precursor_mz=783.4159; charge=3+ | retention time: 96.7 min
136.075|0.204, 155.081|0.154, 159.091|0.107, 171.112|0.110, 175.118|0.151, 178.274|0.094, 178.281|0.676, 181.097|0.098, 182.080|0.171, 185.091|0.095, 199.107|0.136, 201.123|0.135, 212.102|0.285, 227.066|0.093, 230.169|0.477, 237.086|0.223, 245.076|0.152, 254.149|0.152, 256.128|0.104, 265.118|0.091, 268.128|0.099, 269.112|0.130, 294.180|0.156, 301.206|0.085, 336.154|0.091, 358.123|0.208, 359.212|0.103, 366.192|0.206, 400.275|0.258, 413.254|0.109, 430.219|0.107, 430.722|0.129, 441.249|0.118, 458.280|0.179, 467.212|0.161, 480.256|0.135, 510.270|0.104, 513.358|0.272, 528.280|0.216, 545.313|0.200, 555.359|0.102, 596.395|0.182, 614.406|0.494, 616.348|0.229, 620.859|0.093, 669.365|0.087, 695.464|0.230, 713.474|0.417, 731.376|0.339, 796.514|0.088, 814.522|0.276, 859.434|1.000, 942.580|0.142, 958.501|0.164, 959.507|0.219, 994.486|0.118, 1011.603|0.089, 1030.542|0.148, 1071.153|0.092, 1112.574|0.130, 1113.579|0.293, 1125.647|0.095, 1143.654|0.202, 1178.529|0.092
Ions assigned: 182.080 -> y1 +Y, 269.112 -> y2 +S, 467.212 -> y4 +PT, 994.486 -> y9, 301.206 -> b1 +(tmt)-A, 400.275 -> b2 +V, 513.358 -> b3 +I, 614.406 -> b4 +T, 713.474 -> b5 +V, 814.522 -> b6 +T, 942.580 -> b7 +Q, 1143.654 -> b9 +SN, 596.395 -> b4-H2O, 695.464 -> b5-H2O, 796.514 -> b6-H2O, 1011.603 -> b8-H2O, 1125.647 -> b9-H2O, 294.180 -> int(PPV), 441.249 -> int(PPVF), 528.280 -> int(PPVFS), 136.075 -> immonium Y, 230.169 -> tag ion
Peptide call: (tmt)-AVITVTQSNPNPPVFSPTSY (confidence 99%)
Modified residues: a TMT 6/10/11-plex tag on the N-terminus
Chemical formula: C104[13C]4H167N24[15N]O33
Error: -0.2 ppm
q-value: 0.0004
Protein: hydroxyisourate hydrolase (LOC489647, A0A8C0MZB2)
Measured neutral mass: 2347.226 Da
Peptide ends: one end was not made by the enzyme

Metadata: Organisms in this study: Canis lupus familiaris and Angiostrongylus vasorum. Recorded for this sample: material: plasma (citrate); health: healthy; tmt channels: Angiostrongylus vasorum ESP-treated and PBS control, 5 dogs each; extract: post-polymer N-terminal peptides (TAILS). Proteins were subjected to digestion with trypsin. The mass spectrometer used was Orbitrap Fusion Lumos, with HCD as the fragmentation method.